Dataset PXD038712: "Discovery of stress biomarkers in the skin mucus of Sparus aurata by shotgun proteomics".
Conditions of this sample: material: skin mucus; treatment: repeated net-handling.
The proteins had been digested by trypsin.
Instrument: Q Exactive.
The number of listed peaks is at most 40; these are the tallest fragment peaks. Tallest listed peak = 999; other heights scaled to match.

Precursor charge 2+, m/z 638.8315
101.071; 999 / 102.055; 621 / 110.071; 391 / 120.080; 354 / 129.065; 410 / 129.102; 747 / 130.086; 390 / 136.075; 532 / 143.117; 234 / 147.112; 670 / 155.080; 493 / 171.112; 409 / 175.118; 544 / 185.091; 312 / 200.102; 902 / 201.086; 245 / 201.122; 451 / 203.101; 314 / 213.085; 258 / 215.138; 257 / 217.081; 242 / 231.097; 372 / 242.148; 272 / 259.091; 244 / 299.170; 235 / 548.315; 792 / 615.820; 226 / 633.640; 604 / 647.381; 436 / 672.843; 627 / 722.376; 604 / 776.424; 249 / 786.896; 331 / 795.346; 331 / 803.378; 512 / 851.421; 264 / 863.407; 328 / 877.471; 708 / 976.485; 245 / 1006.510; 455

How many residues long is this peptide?
Length: 12 residues.

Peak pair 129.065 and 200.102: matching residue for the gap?
They sit 71.037 apart, and that matches alanine (A) (residue mass 71.037).

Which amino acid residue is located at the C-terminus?
Arginine, written R.

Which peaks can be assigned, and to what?
a2 101.07, immonium E 102.06, b2 129.07, immonium Y 136.08, y1 175.12, b3 200.10, y4 548.32, y5 647.38, y6 776.42, y7 877.47, y8 1006.51

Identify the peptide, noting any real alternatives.
AGAAETEVPLYR
Match confidence: 99%

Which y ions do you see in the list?
y1, y4, y5, y6, y7 and y8.

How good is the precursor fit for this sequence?
Against the calculated m/z of 638.8302, the error is +2.0 ppm.